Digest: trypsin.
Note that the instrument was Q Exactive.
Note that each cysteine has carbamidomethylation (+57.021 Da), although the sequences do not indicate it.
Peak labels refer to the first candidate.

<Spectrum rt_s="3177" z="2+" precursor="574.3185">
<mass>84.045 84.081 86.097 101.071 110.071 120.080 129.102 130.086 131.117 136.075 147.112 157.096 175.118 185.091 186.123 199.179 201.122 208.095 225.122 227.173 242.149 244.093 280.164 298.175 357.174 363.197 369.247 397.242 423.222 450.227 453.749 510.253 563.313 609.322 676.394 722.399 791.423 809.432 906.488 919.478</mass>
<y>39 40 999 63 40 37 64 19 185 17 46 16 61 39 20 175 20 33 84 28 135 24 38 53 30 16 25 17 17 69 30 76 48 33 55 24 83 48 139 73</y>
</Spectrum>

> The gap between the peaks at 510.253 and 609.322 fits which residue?
The gap comes to 99.069. The residue that fits is valine (V), residue mass 99.068.

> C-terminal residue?
Lysine, symbol K.

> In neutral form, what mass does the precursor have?
1146.622 Da, i.e. (m/z − 1.00728) × 2.

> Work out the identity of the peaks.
[(147.11, "y(1)+ +K"), (423.22, "y(3)+ +FE"), (510.25, "y(4)+ +S"), (609.32, "y(5)+ +V"), (722.40, "y(6)+ +L"), (809.43, "y(7)+ +S"), (906.49, "y(8)+ +P"), (453.75, "y(8)++"), (242.15, "b(2)+ +IQ"), (129.10, "y(1)-H2O+"), (130.09, "y(1)-NH3+"), (791.42, "y(7)-H2O+"), (225.12, "b(2)-NH3+"), (157.10, "internal PS-CO"), (185.09, "internal PS"), (201.12, "internal SL"), (280.16, "internal PSL-H2O"), (298.18, "internal PSL"), (397.24, "internal PSLV"), (84.05, "immonium E-H2O"), (84.08, "immonium K-NH3"), (86.10, "immonium L/I"), (101.07, "immonium Q"), (120.08, "immonium F")]

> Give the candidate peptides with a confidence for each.
IQPSLVSFEK
Assignment confidence: very strong, 99%
Likely interfering peptide: IIQDLLSSTR [z=2] - y(1)+ 175.12, b(2)+ 227.17, y(3)+ 363.20, y(4)+ 450.23, y(5)+ 563.31, y(6)+ 676.39, y(8)+ 919.48